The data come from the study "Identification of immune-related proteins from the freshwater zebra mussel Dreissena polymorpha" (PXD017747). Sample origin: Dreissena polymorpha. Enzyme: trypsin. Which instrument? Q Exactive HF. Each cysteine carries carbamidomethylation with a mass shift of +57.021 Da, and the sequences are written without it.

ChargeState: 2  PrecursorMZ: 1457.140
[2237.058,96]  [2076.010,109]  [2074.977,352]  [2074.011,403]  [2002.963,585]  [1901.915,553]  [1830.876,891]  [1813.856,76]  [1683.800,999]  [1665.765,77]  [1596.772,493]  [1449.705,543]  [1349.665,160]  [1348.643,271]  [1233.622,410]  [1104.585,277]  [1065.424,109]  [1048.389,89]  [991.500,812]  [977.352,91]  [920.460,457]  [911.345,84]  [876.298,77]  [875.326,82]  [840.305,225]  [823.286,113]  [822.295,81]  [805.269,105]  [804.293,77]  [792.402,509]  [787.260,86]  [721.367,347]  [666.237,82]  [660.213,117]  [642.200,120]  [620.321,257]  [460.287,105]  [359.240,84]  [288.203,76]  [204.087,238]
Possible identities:
1. SSSADDNYATAFSFTDEIAQATCTAIR (0.99)
Modifications: only the fixed ones | Elemental formula: C122H185N33O48S | Share of listed intensity explained: 84% | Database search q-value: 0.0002 | Precursor neutral mass: 2912.265 Da
Annotation: y2 +IR 288.203; y3 +A 359.240; y4 +T 460.287; y5 +C 620.321; y6 +T 721.367; y7 +A 792.402; y8 +Q 920.460; y9 +A 991.500; y10 +I 1104.585; y11 +E 1233.622; y12 +D 1348.643; y13 +T 1449.705; y14 +F 1596.772; y15 +S 1683.800; y16 +F 1830.876; y17 +A 1901.915; y18 +T 2002.963; y19 +A 2074.011; y20 +Y 2237.058; b8 840.305; b9 +A 911.345; y15-H2O 1665.765; y16-NH3 1813.856; b7-NH3 660.213; b8-H2O 822.295; b8-NH3 823.286; b11-H2O 1065.424